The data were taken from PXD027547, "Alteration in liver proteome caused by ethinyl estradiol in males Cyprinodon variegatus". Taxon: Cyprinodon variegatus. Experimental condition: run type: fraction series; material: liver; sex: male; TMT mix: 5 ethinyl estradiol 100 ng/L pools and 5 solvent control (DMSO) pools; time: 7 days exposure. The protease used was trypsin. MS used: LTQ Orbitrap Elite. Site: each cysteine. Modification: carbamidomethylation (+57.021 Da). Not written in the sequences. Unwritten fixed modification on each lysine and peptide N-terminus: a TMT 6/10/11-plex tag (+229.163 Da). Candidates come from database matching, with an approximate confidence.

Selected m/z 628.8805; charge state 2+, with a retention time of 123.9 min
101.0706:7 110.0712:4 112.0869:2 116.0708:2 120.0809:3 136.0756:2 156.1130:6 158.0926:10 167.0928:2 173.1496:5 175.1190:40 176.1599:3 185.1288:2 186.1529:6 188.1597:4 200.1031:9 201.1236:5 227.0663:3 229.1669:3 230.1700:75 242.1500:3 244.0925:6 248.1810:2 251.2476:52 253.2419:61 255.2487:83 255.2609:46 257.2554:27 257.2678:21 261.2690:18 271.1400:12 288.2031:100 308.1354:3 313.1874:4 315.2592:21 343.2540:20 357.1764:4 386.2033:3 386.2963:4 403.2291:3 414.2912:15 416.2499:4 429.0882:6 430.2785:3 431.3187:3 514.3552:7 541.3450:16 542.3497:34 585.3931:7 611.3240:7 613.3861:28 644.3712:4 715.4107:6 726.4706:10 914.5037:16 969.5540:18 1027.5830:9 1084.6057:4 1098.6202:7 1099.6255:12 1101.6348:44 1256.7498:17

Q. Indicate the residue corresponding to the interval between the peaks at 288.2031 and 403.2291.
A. The separation is 115.0260, consistent with aspartate (D) at residue mass 115.0269.

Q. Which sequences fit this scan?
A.
  LAQALQDLR, probability 0.99

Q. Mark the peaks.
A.
y2 288.2031
whole tag 230.1700
y1 175.1190
b3 542.3497
b4 613.3861
a1 315.2592
b1 343.2540
b7 969.5540
precursor 1256.7498
y8 914.5037
b2 414.2912
int AQA 271.1400
y1-NH3 158.0926
b5 726.4706
a3 514.3552
a4 585.3931
immonium Q 101.0706
y6 715.4107
y5 644.3712
a2 386.2963
int QAL 313.1874
int LQD 357.1764
y3 403.2291
y3-NH3 386.2033
immonium R-NH3 112.0869

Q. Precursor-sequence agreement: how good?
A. m/z (calc) = 628.8798; error = +1.1 ppm.

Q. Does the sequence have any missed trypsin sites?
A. There are none.

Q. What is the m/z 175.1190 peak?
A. The peak at m/z 175.1190 is assigned to y1, which represents the last residue (R), charge 1+.